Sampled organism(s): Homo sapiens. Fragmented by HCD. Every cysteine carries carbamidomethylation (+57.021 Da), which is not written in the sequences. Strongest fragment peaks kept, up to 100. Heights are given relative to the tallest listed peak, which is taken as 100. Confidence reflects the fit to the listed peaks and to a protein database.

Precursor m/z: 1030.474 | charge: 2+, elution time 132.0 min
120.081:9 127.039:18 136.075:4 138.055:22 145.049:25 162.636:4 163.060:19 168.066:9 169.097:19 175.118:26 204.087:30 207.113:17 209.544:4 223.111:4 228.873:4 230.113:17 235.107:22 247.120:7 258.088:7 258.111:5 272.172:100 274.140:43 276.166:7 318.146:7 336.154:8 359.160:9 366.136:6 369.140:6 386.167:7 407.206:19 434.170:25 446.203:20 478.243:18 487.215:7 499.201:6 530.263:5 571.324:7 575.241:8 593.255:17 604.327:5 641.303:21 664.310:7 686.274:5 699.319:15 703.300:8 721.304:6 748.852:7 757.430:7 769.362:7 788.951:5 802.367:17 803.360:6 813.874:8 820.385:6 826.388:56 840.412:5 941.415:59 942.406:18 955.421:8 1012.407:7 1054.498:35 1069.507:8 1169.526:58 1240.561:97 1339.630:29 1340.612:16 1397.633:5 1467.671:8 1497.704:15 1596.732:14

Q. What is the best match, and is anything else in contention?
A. SFTQEQVADIDGQYAMTR (very high)

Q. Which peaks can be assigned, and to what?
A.
m/z 1240.561: y11
m/z 941.415: y8
m/z 1169.526: y10
m/z 826.388: y7
m/z 1054.498: y9
m/z 1339.630: y12
m/z 175.118: y1
m/z 235.107: b2
m/z 641.303: y5
m/z 446.203: b4-18
m/z 407.206: y3
m/z 478.243: y4
m/z 207.113: a2
m/z 230.113: internal-TQ
m/z 802.367: b7-18
m/z 593.255: b5
m/z 1596.732: y14
m/z 120.081: imm F
m/z 336.154: b3
m/z 1467.671: y13
m/z 575.241: b5-18
m/z 703.300: b6-18
m/z 276.166: y2
m/z 386.167: internal-QEQ
m/z 769.362: y6
m/z 487.215: internal-TQEQ
m/z 318.146: b3-18
m/z 820.385: b7
m/z 721.304: b6
m/z 803.360: b7-17
m/z 136.075: imm Y

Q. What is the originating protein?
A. Catenin beta-1 (CTNNB1, P35222), residues 73 to 90.

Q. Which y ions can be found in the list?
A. y1, y2, y3, y4, y5, y6, y7, y8, y9, y10, y11, y12, y13 and y14.